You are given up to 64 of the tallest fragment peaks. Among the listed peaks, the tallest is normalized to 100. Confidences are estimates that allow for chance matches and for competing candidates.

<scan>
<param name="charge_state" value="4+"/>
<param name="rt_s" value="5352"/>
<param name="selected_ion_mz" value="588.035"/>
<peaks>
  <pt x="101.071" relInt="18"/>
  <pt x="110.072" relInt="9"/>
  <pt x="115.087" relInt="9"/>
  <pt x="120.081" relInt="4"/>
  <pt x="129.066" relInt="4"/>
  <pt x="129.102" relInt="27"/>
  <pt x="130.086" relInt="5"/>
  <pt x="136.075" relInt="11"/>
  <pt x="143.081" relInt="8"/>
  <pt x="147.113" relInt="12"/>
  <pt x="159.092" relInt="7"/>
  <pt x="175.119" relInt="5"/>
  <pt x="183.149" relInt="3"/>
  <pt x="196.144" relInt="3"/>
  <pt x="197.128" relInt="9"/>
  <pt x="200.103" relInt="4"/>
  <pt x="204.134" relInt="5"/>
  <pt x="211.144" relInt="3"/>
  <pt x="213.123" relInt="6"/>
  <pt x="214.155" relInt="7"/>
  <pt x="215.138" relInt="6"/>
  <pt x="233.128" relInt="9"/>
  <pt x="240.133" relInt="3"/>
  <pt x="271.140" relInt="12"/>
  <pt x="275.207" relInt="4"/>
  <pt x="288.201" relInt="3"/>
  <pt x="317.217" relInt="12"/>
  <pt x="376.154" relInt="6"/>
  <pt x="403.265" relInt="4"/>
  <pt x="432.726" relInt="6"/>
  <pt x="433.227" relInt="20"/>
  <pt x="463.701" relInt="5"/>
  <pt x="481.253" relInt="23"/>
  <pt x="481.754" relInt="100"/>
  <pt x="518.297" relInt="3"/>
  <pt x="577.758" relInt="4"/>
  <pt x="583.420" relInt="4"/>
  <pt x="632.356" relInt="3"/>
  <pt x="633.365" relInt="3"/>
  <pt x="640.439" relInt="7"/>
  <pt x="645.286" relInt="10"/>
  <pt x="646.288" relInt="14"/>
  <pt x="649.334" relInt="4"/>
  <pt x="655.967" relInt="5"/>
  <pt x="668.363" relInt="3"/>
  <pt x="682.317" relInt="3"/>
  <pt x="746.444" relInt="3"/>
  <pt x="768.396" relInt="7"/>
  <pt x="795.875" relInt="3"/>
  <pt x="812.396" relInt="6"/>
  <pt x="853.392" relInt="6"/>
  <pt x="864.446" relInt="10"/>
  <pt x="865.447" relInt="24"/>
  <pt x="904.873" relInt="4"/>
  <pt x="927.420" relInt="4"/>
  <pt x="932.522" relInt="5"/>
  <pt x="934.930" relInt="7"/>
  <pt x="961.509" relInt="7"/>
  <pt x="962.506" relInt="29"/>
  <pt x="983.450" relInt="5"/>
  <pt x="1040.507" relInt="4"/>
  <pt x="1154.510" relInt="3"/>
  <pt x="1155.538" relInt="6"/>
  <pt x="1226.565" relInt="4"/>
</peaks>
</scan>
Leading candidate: AAQLPYDVQHADIDYMDQKK
Confidence: confident
Lower-ranked matches: n/a
PTMs: none
Bond coverage: 17 of 19
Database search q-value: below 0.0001
Stretches of unproven order: V8-Q9
Peak identities: 147.113 -> y1+, 275.207 -> y2+, 403.265 -> y3+, 518.297 -> y4+, 649.334 -> y5+, 812.396 -> y6+, 927.420 -> y7+, 1040.507 -> y8+, 1155.538 -> y9+, 1226.565 -> y10+, 682.317 -> y11++, 795.875 -> y13++, 853.392 -> y14++, 934.930 -> y15++, 983.450 -> y16++, 655.967 -> y16+++, 143.081 -> b2+, 271.140 -> b3+, 129.102 -> y1-H2O+, 130.086 -> y1-NH3+, 115.087 -> a2+, 101.071 -> imm. Q, 110.072 -> imm. H, 136.075 -> imm. Y

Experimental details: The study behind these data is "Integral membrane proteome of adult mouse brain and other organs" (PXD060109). Species of origin: Mus musculus. Digested with trypsin.